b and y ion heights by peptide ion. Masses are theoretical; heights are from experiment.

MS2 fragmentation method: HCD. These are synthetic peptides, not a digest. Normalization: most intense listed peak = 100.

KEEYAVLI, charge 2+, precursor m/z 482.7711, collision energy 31
> 132.102(58) "y1"
> 245.186(39) "y2"
> 258.145(8) "b2"
> 387.187(7) "b3"
> 550.251(9) "b4"
> 621.288(52) "b5"
> 720.356(100) "b6"
> 833.440(26) "b7"

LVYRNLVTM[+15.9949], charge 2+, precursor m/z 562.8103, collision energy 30
> 166.053(68) "y1"
> 213.160(16) "b2"
> 267.101(100) "y2"
> 366.169(10) "y3"
> 646.367(11) "b5"
> 749.397(5) "y6"
> 759.451(27) "b6"
> 858.520(99) "b7"
> 912.461(43) "y7"
> 959.567(31) "b8"

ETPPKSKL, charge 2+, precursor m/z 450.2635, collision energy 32
> 132.102(8) "y1"
> 231.098(11) "b2"
> 260.197(3) "y2"
> 286.692(6) "y5++"
> 335.218(100) "y6++"
> 347.229(9) "y3"
> 384.716(2) "b7++"
> 385.742(4) "y7++"
> 475.324(8) "y4"
> 572.377(53) "y5"
> 669.429(94) "y6"
> 768.425(4) "b7"